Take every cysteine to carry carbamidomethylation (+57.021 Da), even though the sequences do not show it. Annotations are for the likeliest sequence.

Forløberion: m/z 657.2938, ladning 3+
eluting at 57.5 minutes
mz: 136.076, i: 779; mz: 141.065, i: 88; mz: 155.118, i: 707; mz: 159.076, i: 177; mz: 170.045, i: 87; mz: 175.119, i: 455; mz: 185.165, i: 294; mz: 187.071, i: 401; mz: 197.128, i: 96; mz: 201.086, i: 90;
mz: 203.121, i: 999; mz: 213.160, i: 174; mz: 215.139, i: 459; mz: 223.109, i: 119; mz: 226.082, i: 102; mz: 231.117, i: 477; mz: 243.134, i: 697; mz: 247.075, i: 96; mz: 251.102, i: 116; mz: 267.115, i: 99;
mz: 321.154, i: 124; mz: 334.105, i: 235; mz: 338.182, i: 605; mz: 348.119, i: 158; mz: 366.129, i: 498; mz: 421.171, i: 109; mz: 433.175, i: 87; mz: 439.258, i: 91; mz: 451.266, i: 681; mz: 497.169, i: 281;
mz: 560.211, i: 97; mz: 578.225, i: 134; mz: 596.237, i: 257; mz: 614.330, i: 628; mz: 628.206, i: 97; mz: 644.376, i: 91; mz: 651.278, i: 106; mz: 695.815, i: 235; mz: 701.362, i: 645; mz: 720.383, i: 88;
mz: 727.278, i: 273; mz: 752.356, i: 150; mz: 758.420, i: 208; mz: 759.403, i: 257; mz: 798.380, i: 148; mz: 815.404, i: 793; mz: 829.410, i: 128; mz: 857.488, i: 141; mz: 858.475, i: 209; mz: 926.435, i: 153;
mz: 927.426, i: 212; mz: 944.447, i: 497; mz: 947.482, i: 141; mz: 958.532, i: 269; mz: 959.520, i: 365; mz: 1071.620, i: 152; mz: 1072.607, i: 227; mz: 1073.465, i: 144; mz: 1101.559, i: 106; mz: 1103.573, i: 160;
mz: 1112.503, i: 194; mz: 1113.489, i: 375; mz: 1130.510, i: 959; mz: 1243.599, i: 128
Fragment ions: 175.119: y1, 338.182: y2, 451.266: y3, 614.330: y4, 701.362: y5, 815.404: y6, 944.447: y7, 1130.510: y9, 1243.599: y10, 231.117: b2, 596.237: b5, 727.278: b6, 321.154: y2-NH3, 798.380: y6-NH3, 926.435: y7-H2O, 927.426: y7-NH3, 1112.503: y9-H2O, 1113.489: y9-NH3, 578.225: b5-H2O, 203.121: a2, 159.076: internal-GE-CO, 187.071: internal-GE, 223.109: internal-YS-CO, 247.075: internal-DM, 251.102: internal-YS, 334.105: internal-SDM, 348.119: internal-YSD-H2O, 366.129: internal-YSD, 497.169: internal-MYSD, 136.076: imm. Y
Top candidate: VMYSDMIGEENSYLYR - very high
PTMs: none
Molecular formula: C86H128N20O29S2
Theoretical neutral mass: 1968.8598 Da
Precursor mass error: -0.1 ppm
Bond coverage: 11 of 15
Source protein: Phosphate carrier protein, mitochondrial (PSYICH_LOCUS10492, A0A9P0CVK1)
Observed mass: 1968.860 Da
Residues the ladder does not order: V1-M2, Y3-D5, G8-E9

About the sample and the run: The sample comes from Psylliodes chrysocephalus. Conditions of this sample: material: whole body, adult females (pool of 4). Protein digestion was performed with trypsin. Instrument: Q Exactive; fragmentation: HCD.